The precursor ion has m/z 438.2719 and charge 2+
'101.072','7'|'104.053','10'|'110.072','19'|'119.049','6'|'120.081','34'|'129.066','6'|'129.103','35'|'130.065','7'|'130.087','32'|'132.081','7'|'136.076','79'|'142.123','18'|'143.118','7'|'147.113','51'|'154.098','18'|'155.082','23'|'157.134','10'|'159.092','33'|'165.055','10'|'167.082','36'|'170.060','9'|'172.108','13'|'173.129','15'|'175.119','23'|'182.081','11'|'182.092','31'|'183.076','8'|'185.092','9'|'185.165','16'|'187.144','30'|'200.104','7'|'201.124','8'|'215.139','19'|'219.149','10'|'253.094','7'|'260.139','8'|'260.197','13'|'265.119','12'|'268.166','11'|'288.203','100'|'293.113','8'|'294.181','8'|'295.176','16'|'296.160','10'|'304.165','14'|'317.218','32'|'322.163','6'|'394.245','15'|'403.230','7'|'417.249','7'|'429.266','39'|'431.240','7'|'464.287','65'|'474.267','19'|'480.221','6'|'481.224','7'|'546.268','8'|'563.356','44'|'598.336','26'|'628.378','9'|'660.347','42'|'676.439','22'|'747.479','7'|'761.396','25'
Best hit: QAIVFGLK
Estimated confidence: 0.99
Intensity explained: 42% | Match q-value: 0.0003 | Neutral mass: 874.529 Da | Order not shown by the fragments: none
Identified fragments:
464.287 → y4+
147.113 → y1+
563.356 → y5+
429.266 → precursor-H2O++
129.103 → y1-H2O+
120.081 → imm(F)
317.218 → y3+
130.087 → y1-NH3+
182.092 → b2-H2O+
598.336 → b6-H2O+
676.439 → y6+
295.176 → b3-H2O+
394.245 → b4-H2O+
304.165 → int VFG
260.197 → y2+
172.108 → a2+
296.160 → b3-NH3+
183.076 → b2-NH3+
747.479 → y7+
101.072 → a1+
200.104 → b2+
417.249 → int IVFG

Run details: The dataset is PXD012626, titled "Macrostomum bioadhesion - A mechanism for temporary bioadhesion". Taxonomy: Macrostomum lignano. Sample conditions: strain: DV1; material: tail tissue; extract: deglycosylated. Digestion was done with trypsin. Fragmentation was carried out by HCD, with Q Exactive as the instrument.